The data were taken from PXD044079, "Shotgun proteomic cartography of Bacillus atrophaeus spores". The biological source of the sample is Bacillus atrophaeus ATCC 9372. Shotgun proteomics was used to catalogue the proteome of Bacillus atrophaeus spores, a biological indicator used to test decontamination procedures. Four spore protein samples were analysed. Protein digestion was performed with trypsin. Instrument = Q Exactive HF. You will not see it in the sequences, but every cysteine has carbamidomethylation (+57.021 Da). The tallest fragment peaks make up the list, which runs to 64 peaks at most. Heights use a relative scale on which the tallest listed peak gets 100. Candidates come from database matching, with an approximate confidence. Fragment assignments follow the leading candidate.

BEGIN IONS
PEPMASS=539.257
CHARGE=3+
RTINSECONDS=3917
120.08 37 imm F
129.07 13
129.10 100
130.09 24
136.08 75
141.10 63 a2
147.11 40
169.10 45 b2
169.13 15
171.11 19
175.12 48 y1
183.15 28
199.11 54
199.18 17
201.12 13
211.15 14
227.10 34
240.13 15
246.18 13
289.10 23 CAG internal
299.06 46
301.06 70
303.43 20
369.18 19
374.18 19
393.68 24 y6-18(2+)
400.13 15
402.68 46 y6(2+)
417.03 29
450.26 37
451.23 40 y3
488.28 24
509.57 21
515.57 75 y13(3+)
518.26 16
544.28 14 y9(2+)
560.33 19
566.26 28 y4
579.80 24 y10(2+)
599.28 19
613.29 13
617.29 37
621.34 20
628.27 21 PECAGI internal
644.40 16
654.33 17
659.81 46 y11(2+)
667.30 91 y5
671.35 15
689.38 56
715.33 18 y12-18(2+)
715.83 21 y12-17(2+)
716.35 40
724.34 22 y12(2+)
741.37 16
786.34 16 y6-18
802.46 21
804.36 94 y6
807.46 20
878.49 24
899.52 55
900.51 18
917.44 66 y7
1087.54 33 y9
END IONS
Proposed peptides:
1. APECAGIIHTDFER: confident
Modifications: only the fixed ones
Chemical formula: C69H106N20O23S
Calculated mass: 1614.7460 Da
Share of listed intensity explained: 43%
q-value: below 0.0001
Taxon: Bacillus atrophaeus
Observed mass: 1614.749 Da
Order taken from the database: G6-I7, F12-E13